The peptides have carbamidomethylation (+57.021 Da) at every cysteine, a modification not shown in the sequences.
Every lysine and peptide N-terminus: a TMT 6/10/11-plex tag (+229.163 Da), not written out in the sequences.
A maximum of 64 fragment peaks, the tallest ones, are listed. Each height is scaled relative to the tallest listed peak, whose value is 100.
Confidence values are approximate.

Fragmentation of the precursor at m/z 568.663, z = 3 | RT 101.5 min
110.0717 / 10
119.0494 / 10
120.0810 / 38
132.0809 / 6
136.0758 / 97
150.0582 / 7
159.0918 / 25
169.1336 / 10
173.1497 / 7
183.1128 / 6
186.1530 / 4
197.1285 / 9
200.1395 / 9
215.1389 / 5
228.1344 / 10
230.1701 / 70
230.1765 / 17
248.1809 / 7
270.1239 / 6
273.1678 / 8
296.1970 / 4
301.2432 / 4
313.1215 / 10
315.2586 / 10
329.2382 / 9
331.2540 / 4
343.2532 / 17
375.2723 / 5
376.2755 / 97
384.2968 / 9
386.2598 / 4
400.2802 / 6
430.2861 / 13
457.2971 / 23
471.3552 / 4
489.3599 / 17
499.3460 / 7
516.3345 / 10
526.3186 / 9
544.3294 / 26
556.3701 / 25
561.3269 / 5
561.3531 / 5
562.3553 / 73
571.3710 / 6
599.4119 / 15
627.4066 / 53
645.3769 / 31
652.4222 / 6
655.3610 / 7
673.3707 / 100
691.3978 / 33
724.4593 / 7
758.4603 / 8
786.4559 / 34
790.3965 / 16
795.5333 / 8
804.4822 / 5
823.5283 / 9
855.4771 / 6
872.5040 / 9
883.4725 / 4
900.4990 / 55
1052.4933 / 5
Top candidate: LNSELNIEWK (99%)
Matched intensity: 57%
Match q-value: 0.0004
Protein match: Hepatocyte growth factor receptor (MET, P08581)
Order not shown by the fragments: none
Ion assignments: y1 (376.2755), y2 (562.3553), y3 (691.3978), y4 (804.4822), b1 (343.2532), b2 (457.2971), b3 (544.3294), b4 (673.3707), b5 (786.4559), b6 (900.4990), y2-NH3 2+ (273.1678), b3-H2O (526.3186), b4-H2O (655.3610), b6-NH3 (883.4725), a1 (315.2586), a3 (516.3345), a4 (645.3769), a5 (758.4603), a6 (872.5040), int(LN-CO) (200.1395), int(LN) (228.1344), immonium W (159.0918), whole tag (230.1701)

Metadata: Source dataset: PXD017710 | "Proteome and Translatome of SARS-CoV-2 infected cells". This sample is of Homo sapiens origin. Recorded for this sample: run type: fraction series; material: cells; fraction: 5. Protease used: trypsin. Run on Q Exactive HF, fragmented with HCD.